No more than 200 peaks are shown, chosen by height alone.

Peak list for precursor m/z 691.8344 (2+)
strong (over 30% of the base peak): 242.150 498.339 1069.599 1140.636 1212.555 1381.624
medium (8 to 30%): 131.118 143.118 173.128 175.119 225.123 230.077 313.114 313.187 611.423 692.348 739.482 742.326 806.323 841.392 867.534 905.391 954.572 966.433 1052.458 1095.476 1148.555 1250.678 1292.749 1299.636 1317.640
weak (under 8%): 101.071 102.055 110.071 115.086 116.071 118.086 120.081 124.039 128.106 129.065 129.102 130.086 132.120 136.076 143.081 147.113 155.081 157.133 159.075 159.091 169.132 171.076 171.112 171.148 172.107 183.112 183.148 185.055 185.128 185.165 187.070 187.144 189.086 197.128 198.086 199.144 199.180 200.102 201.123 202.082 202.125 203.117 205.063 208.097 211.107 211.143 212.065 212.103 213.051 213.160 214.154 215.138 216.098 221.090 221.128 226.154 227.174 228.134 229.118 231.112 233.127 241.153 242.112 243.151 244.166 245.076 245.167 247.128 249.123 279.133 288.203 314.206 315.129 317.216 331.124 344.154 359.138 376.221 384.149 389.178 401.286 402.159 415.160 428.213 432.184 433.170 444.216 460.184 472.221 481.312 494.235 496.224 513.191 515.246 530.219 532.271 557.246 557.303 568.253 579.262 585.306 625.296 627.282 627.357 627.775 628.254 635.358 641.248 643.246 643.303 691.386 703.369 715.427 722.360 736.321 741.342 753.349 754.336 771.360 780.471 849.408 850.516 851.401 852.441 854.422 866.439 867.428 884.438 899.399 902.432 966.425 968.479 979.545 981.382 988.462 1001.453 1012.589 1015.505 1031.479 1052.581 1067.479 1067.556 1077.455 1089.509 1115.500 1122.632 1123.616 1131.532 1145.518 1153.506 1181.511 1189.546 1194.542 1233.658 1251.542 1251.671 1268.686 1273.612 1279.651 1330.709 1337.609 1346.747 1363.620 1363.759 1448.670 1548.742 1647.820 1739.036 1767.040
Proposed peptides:
#1 GIPNM[Oxidation]LLHEDEV, 0.90
Mods: oxidation on M5
Formula: C59H95N15O21S
Theoretical neutral mass: 1381.6548 Da
Error: -0.4 ppm
Bonds covered: 8 of 11
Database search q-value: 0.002
Observed mass: 1381.654 Da
Stretches of unproven order: G1-I2, H8-D10
Identified fragments: 102.055 (imm E) | 110.071 (imm H) | 118.086 (y1) | 143.118 (a2) | 171.112 (b2) | 229.118 (y2-H2O) | 247.128 (y2) | 625.296 (b6-NH3) | 628.254 (y5) | 741.342 (y6) | 854.422 (y7) | 1001.453 (y8) | 1115.500 (y9) | 1148.555 (y10-CH4SO) | 1194.542 (y10-H2O) | 1212.555 (y10)

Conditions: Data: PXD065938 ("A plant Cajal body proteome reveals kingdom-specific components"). Sample from Nicotiana benthamiana. The sample: material: leaf nuclear fractions and isolated Cajal bodies; extract: fluorescence-activated sorted nuclei and particles, crosslink reversed; method: label-free, Orbitrap Exploris 480, top20 HCD; pooled peak list. Digestion of the proteins employed trypsin. These are deconvoluted peaks, so an ion of higher charge, the precursor included, can appear at its 1+ m/z.